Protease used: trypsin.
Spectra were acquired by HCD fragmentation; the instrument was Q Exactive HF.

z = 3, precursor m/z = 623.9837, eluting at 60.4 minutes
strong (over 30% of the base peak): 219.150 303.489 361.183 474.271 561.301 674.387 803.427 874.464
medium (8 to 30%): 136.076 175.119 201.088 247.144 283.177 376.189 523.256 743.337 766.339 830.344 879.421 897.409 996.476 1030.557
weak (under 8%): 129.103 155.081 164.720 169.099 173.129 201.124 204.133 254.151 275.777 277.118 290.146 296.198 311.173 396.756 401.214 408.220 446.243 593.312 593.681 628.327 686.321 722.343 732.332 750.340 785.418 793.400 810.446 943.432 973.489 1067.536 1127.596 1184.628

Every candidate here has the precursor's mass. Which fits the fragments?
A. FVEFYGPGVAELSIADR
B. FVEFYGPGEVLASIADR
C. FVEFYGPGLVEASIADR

Answer: A
b and y ions that find a matching peak: 19 for A, 14 for B and 14 for C.

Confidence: 0.99
Assignments: 175.119 y1; 290.146 y2; 361.183 y3; 474.271 y4; 561.301 y5; 674.387 y6; 803.427 y7; 874.464 y8; 1030.557 y10; 1127.596 y11; 1184.628 y12; 247.144 b2; 376.189 b3; 523.256 b4; 686.321 b5; 743.337 b6; 897.409 b8; 996.476 b9; 1067.536 b10; 785.418 y7-H2O; 219.150 a2; 155.081 int(GP); 173.129 int(LS-CO); 201.088 int(AE); 201.124 int(LS); 254.151 int(PGV); 277.118 int(EF); 311.173 int(GPGV); 136.076 imm Y